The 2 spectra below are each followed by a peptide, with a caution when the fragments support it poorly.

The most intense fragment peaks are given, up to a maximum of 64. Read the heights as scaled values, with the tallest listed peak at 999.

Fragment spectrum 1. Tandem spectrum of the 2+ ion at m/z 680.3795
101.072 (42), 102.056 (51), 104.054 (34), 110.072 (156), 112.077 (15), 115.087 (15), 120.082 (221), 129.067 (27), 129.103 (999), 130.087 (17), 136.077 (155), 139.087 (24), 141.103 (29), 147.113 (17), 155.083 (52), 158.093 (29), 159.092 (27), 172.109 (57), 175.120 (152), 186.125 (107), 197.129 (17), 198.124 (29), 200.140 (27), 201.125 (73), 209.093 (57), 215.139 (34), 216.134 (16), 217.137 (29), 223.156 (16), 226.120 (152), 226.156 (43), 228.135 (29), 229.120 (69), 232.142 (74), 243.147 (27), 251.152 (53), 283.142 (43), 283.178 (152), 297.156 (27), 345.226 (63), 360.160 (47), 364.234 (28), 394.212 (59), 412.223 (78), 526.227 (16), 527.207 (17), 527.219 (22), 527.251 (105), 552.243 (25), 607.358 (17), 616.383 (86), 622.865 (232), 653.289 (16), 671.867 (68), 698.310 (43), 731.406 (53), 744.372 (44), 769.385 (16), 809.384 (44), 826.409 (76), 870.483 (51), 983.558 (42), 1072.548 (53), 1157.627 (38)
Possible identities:
#1 DLMLRDTLNIR [0.99]
Order taken from the database: L4-R5, T7-N9
Assigned peaks:
104.054: Imm-M
158.093: y1-NH3
175.120: y1
201.125: a2
229.120: b2
360.160: b3
616.383: y5
622.865: y10++
671.867: prec-NH3++
731.406: y6
744.372: b6
870.483: y7-NH3
983.558: y8-NH3
1072.548: b9

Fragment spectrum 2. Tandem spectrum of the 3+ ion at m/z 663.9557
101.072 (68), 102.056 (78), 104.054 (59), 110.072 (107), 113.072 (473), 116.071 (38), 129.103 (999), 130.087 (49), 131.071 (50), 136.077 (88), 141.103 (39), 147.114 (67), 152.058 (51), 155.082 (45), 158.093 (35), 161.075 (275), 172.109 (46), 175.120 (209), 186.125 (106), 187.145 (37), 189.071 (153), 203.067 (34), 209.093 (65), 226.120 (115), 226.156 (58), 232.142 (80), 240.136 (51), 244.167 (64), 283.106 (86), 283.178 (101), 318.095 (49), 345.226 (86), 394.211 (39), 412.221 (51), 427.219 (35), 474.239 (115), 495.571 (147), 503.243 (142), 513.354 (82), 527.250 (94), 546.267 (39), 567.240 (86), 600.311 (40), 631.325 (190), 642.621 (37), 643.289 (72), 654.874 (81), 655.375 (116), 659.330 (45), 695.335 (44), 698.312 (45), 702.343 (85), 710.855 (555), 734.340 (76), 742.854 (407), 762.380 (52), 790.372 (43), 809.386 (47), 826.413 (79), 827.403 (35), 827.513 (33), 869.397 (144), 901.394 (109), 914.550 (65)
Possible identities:
#1 GMSDDPRYNQMKGM[Oxidation]GMR [0.65]
#2 GMSDDPRYNQMKGMGM[Oxidation]R [0.25]
The doubt is over which residue is modified.
Assigned peaks for the first candidate:
101.072: Imm-Q
104.054: Imm-M
136.077: Imm-Y
158.093: y1-NH3
161.075: a2
175.120: y1
189.071: b2
318.095: SDD internal
503.243: y5-CH4SO
567.240: y5
642.621: prec-CH4SO+++
659.330: PRYNQ internal
695.335: y6
710.855: y12-CH4SO++
734.340: y12-NH3++
742.854: y12++
762.380: y7-CH4SO
790.372: PRYNQM internal
869.397: y15-CH4SO++
901.394: y15++

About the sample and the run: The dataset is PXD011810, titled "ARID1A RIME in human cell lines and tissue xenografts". Organism(s): Homo sapiens. Sample conditions: treatment: BRG1 immunoprecipitation; extract: chromatin-bound proteins (RIME); method: Q Exactive HF, data-dependent MS2, label-free. Cleaved with trypsin. Fragmentation: HCD.